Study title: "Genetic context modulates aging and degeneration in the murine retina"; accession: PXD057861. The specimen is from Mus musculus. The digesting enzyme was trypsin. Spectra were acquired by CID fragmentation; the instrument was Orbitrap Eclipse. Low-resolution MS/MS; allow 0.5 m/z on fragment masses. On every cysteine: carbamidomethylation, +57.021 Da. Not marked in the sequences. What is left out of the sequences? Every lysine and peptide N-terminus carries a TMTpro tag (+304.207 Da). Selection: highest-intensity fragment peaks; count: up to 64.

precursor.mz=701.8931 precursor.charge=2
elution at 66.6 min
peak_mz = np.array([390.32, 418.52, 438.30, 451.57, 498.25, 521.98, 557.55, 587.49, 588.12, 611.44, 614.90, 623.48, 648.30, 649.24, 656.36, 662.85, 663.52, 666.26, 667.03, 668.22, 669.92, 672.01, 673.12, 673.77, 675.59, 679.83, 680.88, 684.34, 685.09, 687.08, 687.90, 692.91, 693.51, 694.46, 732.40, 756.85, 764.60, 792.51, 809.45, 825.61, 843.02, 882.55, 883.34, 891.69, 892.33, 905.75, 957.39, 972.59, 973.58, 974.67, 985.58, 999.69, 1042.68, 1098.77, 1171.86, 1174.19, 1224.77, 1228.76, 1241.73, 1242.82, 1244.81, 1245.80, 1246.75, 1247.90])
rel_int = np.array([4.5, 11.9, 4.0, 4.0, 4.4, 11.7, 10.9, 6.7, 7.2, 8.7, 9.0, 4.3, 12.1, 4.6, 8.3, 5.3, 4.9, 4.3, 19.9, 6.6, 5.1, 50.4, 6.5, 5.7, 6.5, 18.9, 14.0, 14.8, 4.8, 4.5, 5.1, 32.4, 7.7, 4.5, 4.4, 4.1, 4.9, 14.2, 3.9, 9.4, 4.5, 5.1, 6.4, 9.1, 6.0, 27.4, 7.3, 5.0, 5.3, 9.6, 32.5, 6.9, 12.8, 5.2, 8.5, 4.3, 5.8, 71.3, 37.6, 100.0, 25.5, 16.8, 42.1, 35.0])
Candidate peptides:
#1 LCTILHADR, secure
Modifications: only the fixed ones
Monoisotopic mass: 1401.7723 Da
Error: -0.5 ppm
Matched intensity: 31%
Bonds covered: 7 of 8
Observed mass: 1401.772 Da
Order not fixed by the main ion series: T3-I4
Matched peaks: 390.32 = a1, 418.52 = b1, 498.25 = y4, 521.98 = b6^2+, 557.55 = b7^2+, 611.44 = y5, 614.90 = b8^2+, 692.91 = parent-H2O^2+, 764.60 = a4, 792.51 = b4, 825.61 = y7, 905.75 = b5, 985.58 = y8, 1042.68 = b6, 1228.76 = b8